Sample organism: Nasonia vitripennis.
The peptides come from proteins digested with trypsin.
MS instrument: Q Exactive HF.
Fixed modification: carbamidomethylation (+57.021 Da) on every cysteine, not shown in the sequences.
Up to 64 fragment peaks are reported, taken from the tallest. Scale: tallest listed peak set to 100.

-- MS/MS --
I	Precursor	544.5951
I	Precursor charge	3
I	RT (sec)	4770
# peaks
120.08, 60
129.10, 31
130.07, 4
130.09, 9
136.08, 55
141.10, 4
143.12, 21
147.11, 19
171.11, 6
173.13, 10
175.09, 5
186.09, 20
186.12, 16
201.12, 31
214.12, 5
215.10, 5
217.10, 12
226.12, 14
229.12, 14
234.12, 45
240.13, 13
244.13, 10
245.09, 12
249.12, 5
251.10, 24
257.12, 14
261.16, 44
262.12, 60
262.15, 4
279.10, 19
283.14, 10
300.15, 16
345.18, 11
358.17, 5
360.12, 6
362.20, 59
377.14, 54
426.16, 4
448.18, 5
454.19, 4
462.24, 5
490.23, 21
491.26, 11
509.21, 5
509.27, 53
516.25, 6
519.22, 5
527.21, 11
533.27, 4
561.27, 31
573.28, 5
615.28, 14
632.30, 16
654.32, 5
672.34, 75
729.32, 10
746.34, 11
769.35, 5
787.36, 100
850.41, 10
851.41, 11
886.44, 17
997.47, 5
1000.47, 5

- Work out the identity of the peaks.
  * 147.11 = y1+ +K
* 261.16 = y2+ +N
* 362.20 = y3+ +T
* 509.27 = y4+ +F
* 672.34 = y5+ +Y
* 787.36 = y6+ +D
* 886.44 = y7+ +V
* 1000.47 = y8+ +N
* 262.12 = b2+ +NF
* 377.14 = b3+ +D
* 490.23 = b4+ +I
* 561.27 = b5+ +A
* 632.30 = b6+ +A
* 746.34 = b7+ +N
* 129.10 = y1-H2O+
* 130.09 = y1-NH3+
* 244.13 = y2-NH3+
* 345.18 = y3-NH3+
* 491.26 = y4-H2O+
* 654.32 = y5-H2O+
* 769.35 = y6-H2O+
* 245.09 = b2-NH3+
* 360.12 = b3-NH3+
* 615.28 = b6-NH3+
* 729.32 = b7-NH3+
* 234.12 = a2+
* 462.24 = a4+
* 533.27 = a5+
* 186.09 = int(AN)
* 186.12 = int(NV-CO)
* 201.12 = int(DI-CO)
* 214.12 = int(NV)
* 215.10 = int(VD)
* 229.12 = int(DI)
* 249.12 = int(FT)
* 251.10 = int(DY-CO)
* 257.12 = int(AAN)
* 279.10 = int(DY)
* 300.15 = int(DIA)
* 527.21 = int(DYFT)
* 120.08 = Imm-F
* 136.08 = Imm-Y

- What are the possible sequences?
  * NFDIAANVDYFTNK 99%

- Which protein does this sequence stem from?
  Uncharacterized protein (100118531, A0A7M6UVR8), residues 63 to 76 (not unique: other genes encoding it, 1).

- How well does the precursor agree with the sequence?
  We calculate m/z 544.5949, so the error is +0.4 ppm.

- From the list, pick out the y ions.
  y1, y2, y3, y4, y5, y6, y7 and y8.

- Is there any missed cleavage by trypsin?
  None were missed.